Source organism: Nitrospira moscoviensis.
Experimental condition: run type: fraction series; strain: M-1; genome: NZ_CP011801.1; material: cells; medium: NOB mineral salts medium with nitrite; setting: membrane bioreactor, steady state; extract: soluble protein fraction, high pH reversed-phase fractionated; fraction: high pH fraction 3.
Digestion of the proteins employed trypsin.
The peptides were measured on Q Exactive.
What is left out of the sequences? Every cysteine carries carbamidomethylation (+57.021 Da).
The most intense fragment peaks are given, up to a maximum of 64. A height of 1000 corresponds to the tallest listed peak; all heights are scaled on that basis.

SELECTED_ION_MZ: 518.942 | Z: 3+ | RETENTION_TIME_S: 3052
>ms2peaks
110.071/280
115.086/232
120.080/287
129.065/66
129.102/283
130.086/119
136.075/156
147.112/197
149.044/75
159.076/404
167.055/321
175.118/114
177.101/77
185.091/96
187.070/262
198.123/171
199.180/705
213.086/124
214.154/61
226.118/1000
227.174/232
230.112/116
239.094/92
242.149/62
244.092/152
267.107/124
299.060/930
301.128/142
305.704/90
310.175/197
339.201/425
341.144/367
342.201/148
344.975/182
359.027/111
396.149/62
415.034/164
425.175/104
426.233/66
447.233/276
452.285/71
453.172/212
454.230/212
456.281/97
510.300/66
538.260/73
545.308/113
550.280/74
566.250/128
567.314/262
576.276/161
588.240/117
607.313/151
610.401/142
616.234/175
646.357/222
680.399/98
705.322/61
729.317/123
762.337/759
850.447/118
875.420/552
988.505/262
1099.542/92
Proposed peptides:
1) ILDPQIIGEEHYK: 0.99
Chemical formula: C71H111N17O22
Calculated mass: 1553.8090 Da
Matched intensity: 48%
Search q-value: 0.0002
Protein: ATP synthase subunit beta (atpD, A0A0K2G7Z8)
Organism: Nitrospira moscoviensis
Observed mass: 1553.804 Da
Explained peaks:
m/z 762.337: y6
m/z 199.180: a2
m/z 875.420: y7
m/z 339.201: internal PQI
m/z 341.144: internal DPQ
m/z 129.102: y1-H2O
m/z 110.071: Imm-H
m/z 447.233: y3
m/z 567.314: b5
m/z 988.505: y8
m/z 227.174: b2
m/z 453.172: internal GEEH
m/z 454.230: internal LDPQ
m/z 147.112: y1
m/z 310.175: y2
m/z 576.276: y4
m/z 136.075: Imm-Y
m/z 607.313: y10++
m/z 342.201: b3
m/z 130.086: y1-NH3
m/z 680.399: b6
m/z 1099.542: y9-NH3
m/z 550.280: b5-NH3
m/z 452.285: internal PQII
m/z 396.149: internal EEH
m/z 705.322: y5
Further peaks fit a co-eluting peptide: DAGFTGPLMK (2+), giving b2 187.070, b3 244.092, y5 545.308, y6 646.357, y8 850.447